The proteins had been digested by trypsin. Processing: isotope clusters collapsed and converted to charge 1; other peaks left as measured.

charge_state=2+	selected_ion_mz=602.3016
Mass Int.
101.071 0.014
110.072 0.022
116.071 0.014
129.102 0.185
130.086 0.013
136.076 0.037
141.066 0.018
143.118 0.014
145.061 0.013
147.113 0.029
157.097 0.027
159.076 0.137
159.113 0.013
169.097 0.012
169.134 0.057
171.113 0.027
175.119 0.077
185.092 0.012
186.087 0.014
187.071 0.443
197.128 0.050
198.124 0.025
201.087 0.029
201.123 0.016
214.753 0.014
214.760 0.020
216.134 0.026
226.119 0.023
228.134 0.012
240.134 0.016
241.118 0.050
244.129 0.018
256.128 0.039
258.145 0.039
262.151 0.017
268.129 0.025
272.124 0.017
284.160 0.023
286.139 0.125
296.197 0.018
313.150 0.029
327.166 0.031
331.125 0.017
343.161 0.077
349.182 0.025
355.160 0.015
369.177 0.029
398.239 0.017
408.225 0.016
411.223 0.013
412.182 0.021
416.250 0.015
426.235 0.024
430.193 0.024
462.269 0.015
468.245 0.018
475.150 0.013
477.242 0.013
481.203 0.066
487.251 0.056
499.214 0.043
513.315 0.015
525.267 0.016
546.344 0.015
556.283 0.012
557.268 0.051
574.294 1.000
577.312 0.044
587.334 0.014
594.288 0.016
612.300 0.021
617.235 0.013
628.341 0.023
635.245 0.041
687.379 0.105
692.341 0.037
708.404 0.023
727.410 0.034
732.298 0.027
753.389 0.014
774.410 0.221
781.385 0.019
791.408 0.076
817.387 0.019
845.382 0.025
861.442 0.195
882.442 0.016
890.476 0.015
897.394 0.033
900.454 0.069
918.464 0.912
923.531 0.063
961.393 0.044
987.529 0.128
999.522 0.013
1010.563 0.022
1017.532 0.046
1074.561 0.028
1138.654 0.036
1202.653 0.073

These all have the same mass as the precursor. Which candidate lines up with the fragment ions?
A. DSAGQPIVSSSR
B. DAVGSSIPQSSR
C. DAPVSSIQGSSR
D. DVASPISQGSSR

B fits best. Counting the matched b and y ions gives 4 for A, 14 for B, 6 for C and 5 for D.

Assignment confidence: very strong, 99%
Explained peaks: 175.119 -> y1, 262.151 -> y2, 349.182 -> y3, 477.242 -> y4, 574.294 -> y5, 687.379 -> y6, 774.410 -> y7, 861.442 -> y8, 918.464 -> y9, 1017.532 -> y10, 187.071 -> b2, 286.139 -> b3, 343.161 -> b4, 430.193 -> b5, 556.283 -> y5-18, 557.268 -> y5-17, 900.454 -> y9-18, 999.522 -> y10-18, 268.129 -> b3-18, 412.182 -> b5-18, 499.214 -> b6-18, 612.300 -> b7-18, 159.076 -> a2, 258.145 -> a3, 129.102 -> internal-VG-28, 143.118 -> internal-AV-28, 145.061 -> internal-GS, 157.097 -> internal-VG, 171.113 -> internal-AV, 198.124 -> internal-PQ-28, 201.123 -> internal-SI, 226.119 -> internal-PQ, 228.134 -> internal-AVG, 244.129 -> internal-VGS, 313.150 -> internal-PQS, 426.235 -> internal-SIPQ, 101.071 -> imm(Q)